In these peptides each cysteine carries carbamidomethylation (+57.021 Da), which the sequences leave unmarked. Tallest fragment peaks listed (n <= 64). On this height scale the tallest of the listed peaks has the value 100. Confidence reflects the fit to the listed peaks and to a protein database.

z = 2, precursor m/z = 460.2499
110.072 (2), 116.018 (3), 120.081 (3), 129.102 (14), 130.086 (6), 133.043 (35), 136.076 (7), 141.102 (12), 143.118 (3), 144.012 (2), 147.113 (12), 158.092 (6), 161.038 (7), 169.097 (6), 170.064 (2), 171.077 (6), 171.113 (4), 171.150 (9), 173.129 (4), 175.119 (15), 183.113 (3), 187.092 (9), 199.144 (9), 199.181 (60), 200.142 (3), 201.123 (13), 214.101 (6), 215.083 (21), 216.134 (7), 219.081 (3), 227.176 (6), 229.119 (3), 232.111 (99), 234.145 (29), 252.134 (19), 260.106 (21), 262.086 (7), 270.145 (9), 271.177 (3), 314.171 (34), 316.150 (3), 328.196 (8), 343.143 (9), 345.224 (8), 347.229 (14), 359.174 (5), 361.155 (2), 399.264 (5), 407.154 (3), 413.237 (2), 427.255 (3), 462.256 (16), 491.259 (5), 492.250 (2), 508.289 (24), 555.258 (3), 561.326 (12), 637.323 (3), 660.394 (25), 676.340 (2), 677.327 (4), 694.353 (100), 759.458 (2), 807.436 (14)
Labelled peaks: [(232.11, "a2"), (133.04, "a1"), (314.17, "int VVD"), (234.15, "y2"), (660.39, "y6"), (260.11, "b2"), (462.26, "y4"), (347.23, "y3"), (129.10, "y1-H2O"), (147.11, "y1"), (561.33, "y5"), (216.13, "y2-H2O"), (130.09, "y1-NH3"), (359.17, "b3"), (555.26, "b5-H2O"), (316.15, "int DIS"), (427.26, "int VVDI"), (759.46, "y7"), (413.24, "int VVVD")]
Plausible peptides:
1. CVVVDISK | near certain, 99%
Mods: only the fixed ones
Molecular formula: C39H70N10O13S
Monoisotopic mass: 918.4845 Da
Precursor mass error: +0.9 ppm
Explained intensity: 43%
Precursor neutral mass: 918.485 Da
Peptide ends: one end was not made by the enzyme

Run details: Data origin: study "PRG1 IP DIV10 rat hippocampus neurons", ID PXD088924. The material is from Rattus norvegicus. Experimental condition: material: primary hippocampal neurons, immunoprecipitate; time: 10 days in vitro. Proteins were proteolysed with trypsin. The data come from Q Exactive HF-X. Processing: isotope clusters collapsed and converted to charge 1; other peaks left as measured.